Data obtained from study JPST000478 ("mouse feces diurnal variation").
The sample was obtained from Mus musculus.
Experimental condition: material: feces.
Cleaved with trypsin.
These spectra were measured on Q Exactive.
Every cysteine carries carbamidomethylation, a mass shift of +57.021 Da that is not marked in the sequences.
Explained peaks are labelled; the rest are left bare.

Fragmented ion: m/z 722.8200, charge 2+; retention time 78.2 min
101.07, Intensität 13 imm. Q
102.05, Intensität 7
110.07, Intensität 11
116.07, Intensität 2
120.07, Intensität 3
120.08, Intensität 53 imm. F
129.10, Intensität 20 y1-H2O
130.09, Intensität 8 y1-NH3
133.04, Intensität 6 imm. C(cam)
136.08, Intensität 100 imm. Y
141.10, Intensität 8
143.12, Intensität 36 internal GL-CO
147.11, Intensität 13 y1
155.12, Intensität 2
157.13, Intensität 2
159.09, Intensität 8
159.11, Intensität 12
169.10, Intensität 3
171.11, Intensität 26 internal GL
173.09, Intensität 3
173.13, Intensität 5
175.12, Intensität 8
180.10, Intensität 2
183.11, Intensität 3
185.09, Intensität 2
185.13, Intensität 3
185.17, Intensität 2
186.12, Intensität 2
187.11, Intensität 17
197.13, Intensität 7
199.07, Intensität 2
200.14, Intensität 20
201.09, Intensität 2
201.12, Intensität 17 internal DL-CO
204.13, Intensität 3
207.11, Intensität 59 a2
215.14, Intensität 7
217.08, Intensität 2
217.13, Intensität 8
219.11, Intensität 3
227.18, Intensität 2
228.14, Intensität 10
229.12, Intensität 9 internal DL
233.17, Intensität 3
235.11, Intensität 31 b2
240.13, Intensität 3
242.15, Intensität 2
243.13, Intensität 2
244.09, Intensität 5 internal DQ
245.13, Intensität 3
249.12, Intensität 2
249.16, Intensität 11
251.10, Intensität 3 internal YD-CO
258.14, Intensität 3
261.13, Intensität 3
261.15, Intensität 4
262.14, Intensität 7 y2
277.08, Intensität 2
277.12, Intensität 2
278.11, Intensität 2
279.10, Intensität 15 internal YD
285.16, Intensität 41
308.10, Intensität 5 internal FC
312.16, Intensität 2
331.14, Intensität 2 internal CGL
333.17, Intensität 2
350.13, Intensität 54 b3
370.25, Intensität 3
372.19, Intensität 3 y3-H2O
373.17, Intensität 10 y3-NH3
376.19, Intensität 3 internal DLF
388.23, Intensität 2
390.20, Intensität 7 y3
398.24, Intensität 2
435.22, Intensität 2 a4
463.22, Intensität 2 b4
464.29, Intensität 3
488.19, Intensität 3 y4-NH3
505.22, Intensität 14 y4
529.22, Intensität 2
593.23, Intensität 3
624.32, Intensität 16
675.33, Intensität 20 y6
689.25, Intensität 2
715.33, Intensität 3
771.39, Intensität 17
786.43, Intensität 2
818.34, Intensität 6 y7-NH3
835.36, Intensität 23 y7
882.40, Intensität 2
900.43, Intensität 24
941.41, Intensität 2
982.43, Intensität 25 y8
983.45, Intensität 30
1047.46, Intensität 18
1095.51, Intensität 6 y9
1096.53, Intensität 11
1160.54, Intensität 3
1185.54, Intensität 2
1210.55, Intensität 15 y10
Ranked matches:
- AYDLFCGLDQDK | 90%
PTMs: only the fixed ones | Molecular formula: C63H93N15O22S | Precursor error: -5.9 ppm | Share of listed intensity explained: 60% | Bonds covered: 9 of 11 | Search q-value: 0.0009 | Source protein: Sodium/glucose cotransporter 1 (Slc5a1, Q8C3K6) | Precursor neutral mass: 1443.625 Da